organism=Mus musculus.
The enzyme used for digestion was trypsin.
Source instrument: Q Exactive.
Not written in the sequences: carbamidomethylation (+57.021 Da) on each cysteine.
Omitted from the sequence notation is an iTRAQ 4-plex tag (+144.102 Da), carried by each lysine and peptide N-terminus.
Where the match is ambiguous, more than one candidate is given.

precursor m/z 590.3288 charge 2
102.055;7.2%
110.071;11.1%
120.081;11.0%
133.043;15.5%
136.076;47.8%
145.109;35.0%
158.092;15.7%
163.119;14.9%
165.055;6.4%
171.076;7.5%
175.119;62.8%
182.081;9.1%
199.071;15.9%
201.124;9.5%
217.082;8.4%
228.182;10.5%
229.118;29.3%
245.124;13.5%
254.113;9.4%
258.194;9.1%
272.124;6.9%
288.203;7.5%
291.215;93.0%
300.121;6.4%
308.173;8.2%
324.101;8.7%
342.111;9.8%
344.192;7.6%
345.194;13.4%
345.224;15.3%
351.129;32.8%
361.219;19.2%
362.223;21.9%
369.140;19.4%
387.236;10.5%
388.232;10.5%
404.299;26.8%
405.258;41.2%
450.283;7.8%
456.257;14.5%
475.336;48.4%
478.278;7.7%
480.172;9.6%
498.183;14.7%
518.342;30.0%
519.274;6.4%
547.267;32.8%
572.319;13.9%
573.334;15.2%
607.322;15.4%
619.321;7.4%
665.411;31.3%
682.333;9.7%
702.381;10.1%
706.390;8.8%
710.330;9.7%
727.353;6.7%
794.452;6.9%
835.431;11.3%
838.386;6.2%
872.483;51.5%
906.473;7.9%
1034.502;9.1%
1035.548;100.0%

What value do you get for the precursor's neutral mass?
1178.643 Da, i.e. (m/z − 1.00728) × 2.

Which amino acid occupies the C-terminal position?
Arginine, symbol R.

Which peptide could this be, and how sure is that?
YGLEVEAVR [0.99]

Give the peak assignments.
102.055 is E immonium; 136.076 is Y immonium; 145.109 is intact tag; 158.092 is y1-NH3; 175.119 is y1; 308.173 is b1; 345.224 is y3; 450.283 is a3; 456.257 is y4-H2O; 478.278 is b3; 573.334 is y5; 607.322 is b4; 702.381 is y6; 706.390 is b5; 835.431 is b6; 872.483 is y8; 906.473 is b7

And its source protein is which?
Spermatogenesis-associated protein 20 (Spata20, Q80YT5), residues 474 to 482.